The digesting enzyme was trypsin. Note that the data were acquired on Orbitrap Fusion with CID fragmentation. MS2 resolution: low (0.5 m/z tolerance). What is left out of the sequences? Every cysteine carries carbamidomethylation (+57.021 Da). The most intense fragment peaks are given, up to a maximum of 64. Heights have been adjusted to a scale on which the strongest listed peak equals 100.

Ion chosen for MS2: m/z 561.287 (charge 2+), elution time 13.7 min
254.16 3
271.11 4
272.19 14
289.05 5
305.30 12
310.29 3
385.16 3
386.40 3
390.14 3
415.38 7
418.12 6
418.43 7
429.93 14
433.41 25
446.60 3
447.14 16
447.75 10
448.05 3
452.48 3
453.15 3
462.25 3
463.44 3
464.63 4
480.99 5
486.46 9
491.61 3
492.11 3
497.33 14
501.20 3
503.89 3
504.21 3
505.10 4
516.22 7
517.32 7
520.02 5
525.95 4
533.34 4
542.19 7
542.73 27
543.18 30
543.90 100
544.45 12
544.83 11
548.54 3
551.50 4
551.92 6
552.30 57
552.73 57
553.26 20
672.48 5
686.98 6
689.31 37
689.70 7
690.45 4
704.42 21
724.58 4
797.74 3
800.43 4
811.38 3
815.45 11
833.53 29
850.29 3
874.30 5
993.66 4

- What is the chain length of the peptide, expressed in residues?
  Number of residues: 10.

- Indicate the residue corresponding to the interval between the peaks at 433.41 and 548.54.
  With a residue mass of 115.03, aspartate (D) matches the gap of 115.13.

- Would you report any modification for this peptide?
  No, none to report.

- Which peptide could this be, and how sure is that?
  CKEGVDKGTK, confident

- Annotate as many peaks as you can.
  305.30 y3 +GTK | 433.41 y4 +K | 548.54 y5 +D | 704.42 y7 +GV | 833.53 y8 +E | 418.43 b3 +CKE | 689.31 b6 +GVD | 415.38 y4-H2O | 815.45 y8-H2O | 271.11 b2-H2O | 272.19 b2-NH3 | 672.48 b6-NH3 | 800.43 b7-NH3 | 447.14 a4 | 552.73 precursor-H2O++

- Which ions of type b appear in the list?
  b3 and b6.

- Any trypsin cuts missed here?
  2: after K2 and K7.

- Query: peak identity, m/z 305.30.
  The ion y3 gives the peak at m/z 305.30; it corresponds to the last 3 residues (GTK), charge 1+.

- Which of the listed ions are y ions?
  y3, y4, y5, y7 and y8.